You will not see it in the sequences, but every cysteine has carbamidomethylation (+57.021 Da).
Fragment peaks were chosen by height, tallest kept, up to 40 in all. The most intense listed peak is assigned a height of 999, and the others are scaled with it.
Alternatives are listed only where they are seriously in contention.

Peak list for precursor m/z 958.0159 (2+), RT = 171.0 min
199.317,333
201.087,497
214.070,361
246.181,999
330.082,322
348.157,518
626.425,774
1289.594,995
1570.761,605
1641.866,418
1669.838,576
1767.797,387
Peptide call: EAFLDELAERDPALVVK [80%]
Observed mass: 1914.017 Da
Identified fragments: y(2) at 246.18, y(6) at 626.43, b(2) at 201.09, b(3) at 348.16, b(11) at 1289.59, b(14) at 1570.76, b(15) at 1669.84

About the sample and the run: The sample derives from Cupriavidus metallidurans CH34. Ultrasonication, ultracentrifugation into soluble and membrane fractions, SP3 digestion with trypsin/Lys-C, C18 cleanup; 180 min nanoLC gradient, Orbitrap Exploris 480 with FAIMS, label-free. Conditions of this sample: medium: Tris-buffered mineral salt medium with sodium gluconate. The peptides come from proteins digested with trypsin. For these measurements the instrument was Orbitrap Exploris 480 and fragmentation was done by HCD.